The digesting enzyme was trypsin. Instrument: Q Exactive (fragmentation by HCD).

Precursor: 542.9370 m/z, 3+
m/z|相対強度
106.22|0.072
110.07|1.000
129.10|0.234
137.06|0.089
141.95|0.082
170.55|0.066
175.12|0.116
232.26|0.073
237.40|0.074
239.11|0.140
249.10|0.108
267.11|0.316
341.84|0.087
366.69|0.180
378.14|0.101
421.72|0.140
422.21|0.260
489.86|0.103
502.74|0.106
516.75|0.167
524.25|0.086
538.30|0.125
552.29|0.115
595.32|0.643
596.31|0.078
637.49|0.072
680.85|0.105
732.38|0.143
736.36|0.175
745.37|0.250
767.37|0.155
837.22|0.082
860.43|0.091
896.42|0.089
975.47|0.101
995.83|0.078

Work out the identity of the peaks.
y1 +R 175.12, y4 +YIS 538.30, y5 +G 595.32, y6 +H 732.38, y6 2+ 366.69, y7 +Q 860.43, y8 +D 975.47, y9 2+ +K 552.29, y11 2+ +EK 680.85, y12 2+ +E 745.37, b2 +HE 267.11, b4 +EK 524.25, b6 +KD 767.37, b8 2+ +QH 516.75, y7-H2O 2+ 421.72, y7-NH3 2+ 422.21, y12-H2O 2+ 736.36, b2-H2O 249.10, b3-H2O 378.14, a2 239.11, imm H 110.07

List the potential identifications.
HEEKKDQHGYISR (near certain, 99%)

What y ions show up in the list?
y1, y4, y5, y6, y7, y8, y9, y11 and y12.

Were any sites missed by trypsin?
Number missed: 2, directly after K4 and K5.